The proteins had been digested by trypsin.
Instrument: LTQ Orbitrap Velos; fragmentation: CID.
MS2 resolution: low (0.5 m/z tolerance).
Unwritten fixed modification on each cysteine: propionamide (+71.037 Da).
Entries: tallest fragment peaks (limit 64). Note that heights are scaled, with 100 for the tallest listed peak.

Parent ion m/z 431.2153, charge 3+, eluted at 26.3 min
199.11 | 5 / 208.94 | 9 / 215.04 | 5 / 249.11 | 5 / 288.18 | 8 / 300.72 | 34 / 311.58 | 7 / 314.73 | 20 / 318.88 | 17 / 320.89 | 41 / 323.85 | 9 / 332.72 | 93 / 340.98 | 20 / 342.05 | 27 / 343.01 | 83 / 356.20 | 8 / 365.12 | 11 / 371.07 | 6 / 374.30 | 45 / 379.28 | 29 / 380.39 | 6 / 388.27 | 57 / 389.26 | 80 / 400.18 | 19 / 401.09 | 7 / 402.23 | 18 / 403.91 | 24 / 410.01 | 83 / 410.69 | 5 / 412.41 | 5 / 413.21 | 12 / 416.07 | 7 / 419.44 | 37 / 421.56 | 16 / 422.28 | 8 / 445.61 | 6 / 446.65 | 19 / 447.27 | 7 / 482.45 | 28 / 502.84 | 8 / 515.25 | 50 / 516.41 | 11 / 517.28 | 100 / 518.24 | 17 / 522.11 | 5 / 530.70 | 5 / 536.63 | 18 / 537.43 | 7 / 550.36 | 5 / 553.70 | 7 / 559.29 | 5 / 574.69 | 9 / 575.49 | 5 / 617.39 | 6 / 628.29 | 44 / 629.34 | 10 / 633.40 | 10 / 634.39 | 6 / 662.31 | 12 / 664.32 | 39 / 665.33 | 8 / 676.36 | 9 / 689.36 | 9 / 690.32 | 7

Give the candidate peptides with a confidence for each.
1) GKDVDIM[Oxidation]DNLR (99%)

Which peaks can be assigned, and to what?
288.18 [y2], 314.73 [b6^2], 332.72 [y5^2], 379.28 [b7-H2O^2], 388.27 [b7^2], 389.26 [y6^2], 400.18 [b4], 401.09 [b4 13C], 402.23 [y3], 446.65 [y7^2], 502.84 [b9^2], 515.25 [b5], 516.41 [b5 13C], 517.28 [y4], 518.24 [y4 13C], 553.70 [y9^2], 559.29 [b10^2], 628.29 [b6], 629.34 [b6 13C], 664.32 [y5], 665.33 [y5 13C]